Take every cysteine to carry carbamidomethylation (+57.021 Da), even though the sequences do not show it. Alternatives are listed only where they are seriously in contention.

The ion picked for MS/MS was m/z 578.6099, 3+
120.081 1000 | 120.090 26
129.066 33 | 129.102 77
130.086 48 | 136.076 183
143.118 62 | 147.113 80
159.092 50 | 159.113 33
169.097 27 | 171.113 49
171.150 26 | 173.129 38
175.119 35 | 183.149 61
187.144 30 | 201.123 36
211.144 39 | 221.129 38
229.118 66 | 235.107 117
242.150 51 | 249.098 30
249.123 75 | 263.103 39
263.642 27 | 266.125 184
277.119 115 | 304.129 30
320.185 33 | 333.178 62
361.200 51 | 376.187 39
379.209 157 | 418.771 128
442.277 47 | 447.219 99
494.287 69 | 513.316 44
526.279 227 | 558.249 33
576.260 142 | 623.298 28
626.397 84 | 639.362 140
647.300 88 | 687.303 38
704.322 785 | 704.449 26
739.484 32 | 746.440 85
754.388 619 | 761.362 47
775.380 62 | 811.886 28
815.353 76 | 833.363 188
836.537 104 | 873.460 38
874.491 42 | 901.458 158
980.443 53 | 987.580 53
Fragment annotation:
y1 +K 147.113
y3 +GE 333.178
y4 +N 447.219
y5 +E 576.260
y6 +A 647.300
y7 +G 704.322
y8 +E 833.363
b2 +HQ 266.125
b3 +I 379.209
b4 +F 526.279
b4^2 263.642
b5 +L 639.362
b5^2 320.185
b6 +D 754.388
b7 +F 901.458
y1-H2O 129.102
y1-NH3 130.086
y5-H2O 558.249
y8-H2O 815.353
b2-NH3 249.098
b3-H2O 361.200
a7 873.460
internal GA 129.066
internal LD-CO 201.123
internal LD 229.118
internal DF-CO 235.107
internal QI 242.150
internal FE-CO 249.123
internal DF 263.103
internal FE 277.119
internal FLD 376.187
imm F 120.081
Proposed sequence: HQIFLDFEGAENGEK, 99%
Modifications: none
Formula: C77H112N20O26
Calculated monoisotopic mass: 1732.8057 Da
Error: +1.3 ppm
Explained intensity: 74%
Backbone bonds with an ion: 12 of 14
From protein: 26S proteasome non-ATPase regulatory subunit 2 (WBGene00098470, A0A2A6CAQ7)
Position in protein: 286-300
Measured neutral mass: 1732.808 Da
Stretches of unproven order: H1-Q2, G13-E14

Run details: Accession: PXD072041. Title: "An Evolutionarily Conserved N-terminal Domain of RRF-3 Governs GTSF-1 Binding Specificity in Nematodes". Organisms in this study: Caenorhabditis briggsae and Pristionchus pacificus. The sample: material: whole animals (gravid adults); genotype: wild type; treatment: IgG control (rabbit IgG); time: adult; extract: immunoprecipitation. Cleavage enzyme: trypsin. For these measurements the instrument was Q Exactive Plus and fragmentation was done by HCD.